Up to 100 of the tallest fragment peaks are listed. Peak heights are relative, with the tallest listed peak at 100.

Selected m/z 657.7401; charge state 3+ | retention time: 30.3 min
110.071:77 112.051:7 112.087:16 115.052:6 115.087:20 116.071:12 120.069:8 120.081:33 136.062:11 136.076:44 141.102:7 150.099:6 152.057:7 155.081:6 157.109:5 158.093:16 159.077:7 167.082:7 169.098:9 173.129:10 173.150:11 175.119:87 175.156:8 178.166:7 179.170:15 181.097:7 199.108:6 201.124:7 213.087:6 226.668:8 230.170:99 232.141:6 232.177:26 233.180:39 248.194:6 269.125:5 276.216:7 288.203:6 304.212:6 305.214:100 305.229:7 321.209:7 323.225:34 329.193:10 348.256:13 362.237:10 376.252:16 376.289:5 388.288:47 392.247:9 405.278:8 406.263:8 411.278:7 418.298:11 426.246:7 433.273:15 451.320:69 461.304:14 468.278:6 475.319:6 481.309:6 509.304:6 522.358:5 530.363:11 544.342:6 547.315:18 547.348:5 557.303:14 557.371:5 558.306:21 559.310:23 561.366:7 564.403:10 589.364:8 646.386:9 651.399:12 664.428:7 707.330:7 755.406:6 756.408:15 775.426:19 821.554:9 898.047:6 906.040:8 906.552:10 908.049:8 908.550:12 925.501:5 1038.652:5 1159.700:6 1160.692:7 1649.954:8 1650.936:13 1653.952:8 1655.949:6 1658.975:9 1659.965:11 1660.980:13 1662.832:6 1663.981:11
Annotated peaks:
- 305.214: whole tag
- 405.278: a1
- 433.273: b1
- 451.320: y1
- 547.315: b2
- 646.386: b3
- 651.399: y3
- 775.426: b4
Sequence: (+304.21)-QNVELK(+304.21)AEK(+304.21)
Conf.: fairly high
Modified residues: a TMTpro tag on the N-terminus, a TMTpro tag on K6 and a TMTpro tag on K9; Chemical formula: C69[13C]21H154N16[15N]6O25; Calculated monoisotopic mass: 1970.1982 Da; Precursor mass error: +0.1 ppm; Bonds covered: 6 of 8; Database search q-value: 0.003; Protein: Asparaginyl-tRNA synthetase (NARS2, Q96I59); Measured neutral mass: 1970.198 Da; Stretches of unproven order: L5-K6, A7-E8

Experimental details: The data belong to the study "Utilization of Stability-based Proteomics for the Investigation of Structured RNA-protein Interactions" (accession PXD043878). Sampled organism(s): Homo sapiens. Sample details: strain: LNCaP; material: nuclear lysate. The digestion used trypsin. Fragmentation: HCD; instrument: Orbitrap Exploris 480.